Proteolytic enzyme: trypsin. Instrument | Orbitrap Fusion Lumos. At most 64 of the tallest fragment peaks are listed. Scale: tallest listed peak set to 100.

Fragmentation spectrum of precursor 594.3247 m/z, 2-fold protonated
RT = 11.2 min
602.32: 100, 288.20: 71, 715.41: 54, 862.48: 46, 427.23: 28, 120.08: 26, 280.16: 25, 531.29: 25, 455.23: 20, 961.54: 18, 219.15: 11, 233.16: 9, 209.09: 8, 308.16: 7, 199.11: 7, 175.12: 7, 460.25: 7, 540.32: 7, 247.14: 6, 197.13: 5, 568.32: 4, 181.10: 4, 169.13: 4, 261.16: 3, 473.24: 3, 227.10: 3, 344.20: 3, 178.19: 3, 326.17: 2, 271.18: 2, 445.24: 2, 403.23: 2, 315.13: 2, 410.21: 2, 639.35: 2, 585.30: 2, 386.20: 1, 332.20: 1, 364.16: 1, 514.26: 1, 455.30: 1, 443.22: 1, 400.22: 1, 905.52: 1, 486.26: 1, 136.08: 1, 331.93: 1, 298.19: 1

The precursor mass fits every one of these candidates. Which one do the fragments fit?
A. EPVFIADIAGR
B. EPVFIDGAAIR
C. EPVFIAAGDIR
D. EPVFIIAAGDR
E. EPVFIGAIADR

EPVFIAAGDIR, choice C.

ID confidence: 0.99
What each peak is: 602.32 = y6, 288.20 = y2, 715.41 = y7, 862.48 = y8, 120.08 = imm. F, 531.29 = y5, 455.23 = b4-H2O, 961.54 = y9, 219.15 = int(VF-CO), 233.16 = int(FI-CO), 209.09 = b2-H2O, 308.16 = b3-H2O, 199.11 = a2, 175.12 = y1, 460.25 = y4, 247.14 = int(VF), 197.13 = int(PV), 568.32 = b5-H2O, 169.13 = int(PV-CO), 261.16 = int(FI), 473.24 = b4, 227.10 = b2, 344.20 = int(PVF), 326.17 = b3, 271.18 = y2-NH3, 445.24 = a4, 403.23 = y3, 315.13 = int(AAGD), 639.35 = b6-H2O, 585.30 = y6-NH3, 386.20 = y3-NH3, 332.20 = int(FIA), 514.26 = y5-NH3, 443.22 = y4-NH3